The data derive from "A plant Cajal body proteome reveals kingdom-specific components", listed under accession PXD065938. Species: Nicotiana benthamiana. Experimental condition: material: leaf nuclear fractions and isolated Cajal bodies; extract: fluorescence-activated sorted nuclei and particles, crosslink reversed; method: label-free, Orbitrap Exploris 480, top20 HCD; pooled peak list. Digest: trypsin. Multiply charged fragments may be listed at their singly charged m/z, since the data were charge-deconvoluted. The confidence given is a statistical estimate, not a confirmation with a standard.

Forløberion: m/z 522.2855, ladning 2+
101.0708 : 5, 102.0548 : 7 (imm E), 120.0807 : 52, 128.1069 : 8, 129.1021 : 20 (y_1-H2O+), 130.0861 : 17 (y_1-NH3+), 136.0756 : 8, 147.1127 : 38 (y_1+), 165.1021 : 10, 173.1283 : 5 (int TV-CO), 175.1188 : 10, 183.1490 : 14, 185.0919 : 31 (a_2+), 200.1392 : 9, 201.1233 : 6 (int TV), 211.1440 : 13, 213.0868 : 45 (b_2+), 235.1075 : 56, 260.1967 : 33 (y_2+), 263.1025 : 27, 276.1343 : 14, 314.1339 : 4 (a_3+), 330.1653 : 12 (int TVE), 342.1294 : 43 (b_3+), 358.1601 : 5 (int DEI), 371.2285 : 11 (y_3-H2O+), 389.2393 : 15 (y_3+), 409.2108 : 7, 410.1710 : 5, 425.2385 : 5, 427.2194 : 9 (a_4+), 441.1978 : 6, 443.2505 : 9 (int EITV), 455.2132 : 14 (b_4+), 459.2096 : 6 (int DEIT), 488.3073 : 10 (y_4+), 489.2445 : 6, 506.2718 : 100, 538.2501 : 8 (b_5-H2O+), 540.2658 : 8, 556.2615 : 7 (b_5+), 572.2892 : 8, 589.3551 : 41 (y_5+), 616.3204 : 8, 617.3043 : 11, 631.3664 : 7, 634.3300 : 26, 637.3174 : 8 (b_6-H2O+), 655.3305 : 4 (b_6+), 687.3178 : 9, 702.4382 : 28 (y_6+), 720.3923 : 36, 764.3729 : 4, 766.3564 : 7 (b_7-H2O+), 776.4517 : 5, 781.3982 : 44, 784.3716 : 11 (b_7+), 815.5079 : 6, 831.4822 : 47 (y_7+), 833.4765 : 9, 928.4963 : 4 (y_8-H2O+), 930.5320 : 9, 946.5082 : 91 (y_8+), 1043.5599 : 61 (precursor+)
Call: PDEITVEIK
Confidence in the match: 99%
Molecular formula: C46H78N10O17; Calculated mass: 1042.5546 Da; Precursor error: +1.7 ppm; Cleavages seen: 8 of 8; Measured neutral mass: 1042.556 Da; Residues the ladder does not order: none